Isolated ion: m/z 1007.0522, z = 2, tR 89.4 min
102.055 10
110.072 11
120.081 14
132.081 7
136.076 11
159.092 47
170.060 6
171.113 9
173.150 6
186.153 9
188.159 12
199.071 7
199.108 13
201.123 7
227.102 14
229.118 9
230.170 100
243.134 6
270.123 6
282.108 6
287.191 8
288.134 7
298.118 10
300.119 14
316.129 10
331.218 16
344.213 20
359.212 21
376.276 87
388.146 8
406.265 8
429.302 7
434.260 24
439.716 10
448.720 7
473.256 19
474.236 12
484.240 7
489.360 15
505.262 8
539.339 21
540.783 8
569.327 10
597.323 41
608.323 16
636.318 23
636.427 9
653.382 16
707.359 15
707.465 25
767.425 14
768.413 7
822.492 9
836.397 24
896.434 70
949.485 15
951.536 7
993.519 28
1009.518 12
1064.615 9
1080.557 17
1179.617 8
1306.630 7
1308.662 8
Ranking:
1) (tmt)-ENYAELLEDAFLK(tmt) - 99%
Molecular formula: C87[13C]8H147N17[15N]2O28 | Explained intensity: 43% | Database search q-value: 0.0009 | Protein: Collagen alpha-1(VI) chain (COL6A1, P12109) | Taxon: Homo sapiens | Residues whose order the peaks leave open: none
Fragment assignments:
102.055 10 immonium E
110.072 11 unknown
120.081 14 immonium F
132.081 7 unknown
136.076 11 immonium Y
159.092 47 unknown
170.060 6 unknown
171.113 9 unknown
173.150 6 unknown
186.153 9 unknown
188.159 12 unknown
199.071 7 unknown
199.108 13 unknown
201.123 7 unknown
227.102 14 unknown
229.118 9 unknown
230.170 100 cleaved tag
243.134 6 unknown
270.123 6 unknown
282.108 6 unknown
287.191 8 unknown
288.134 7 unknown
298.118 10 unknown
300.119 14 unknown
316.129 10 unknown
331.218 16 a1
344.213 20 unknown
359.212 21 b1
376.276 87 y1
388.146 8 unknown
406.265 8 unknown
429.302 7 unknown
434.260 24 unknown
439.716 10 unknown
448.720 7 unknown
473.256 19 b2
474.236 12 unknown
484.240 7 unknown
489.360 15 y2
505.262 8 unknown
539.339 21 unknown
540.783 8 unknown
569.327 10 unknown
597.323 41 unknown
608.323 16 a3
636.318 23 b3
636.427 9 y3
653.382 16 unknown
707.359 15 b4
707.465 25 y4
767.425 14 unknown
768.413 7 unknown
822.492 9 y5
836.397 24 b5
896.434 70 unknown
949.485 15 b6
951.536 7 y6
993.519 28 unknown
1009.518 12 unknown
1064.615 9 y7
1080.557 17 unknown
1179.617 8 unknown
1306.630 7 b9
1308.662 8 unknown

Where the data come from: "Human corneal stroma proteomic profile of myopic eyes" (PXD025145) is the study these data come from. Origin (species): Homo sapiens. Experimental condition: run type: fraction series; material: corneal stroma tissue (surgical lenticule); clinical group: myopia; tmt channels: low myopia (3 pools) and high myopia (3 pools); fraction: fraction 5. Protein cleavage by trypsin. MS2 spectra: HCD, acquired on Q Exactive.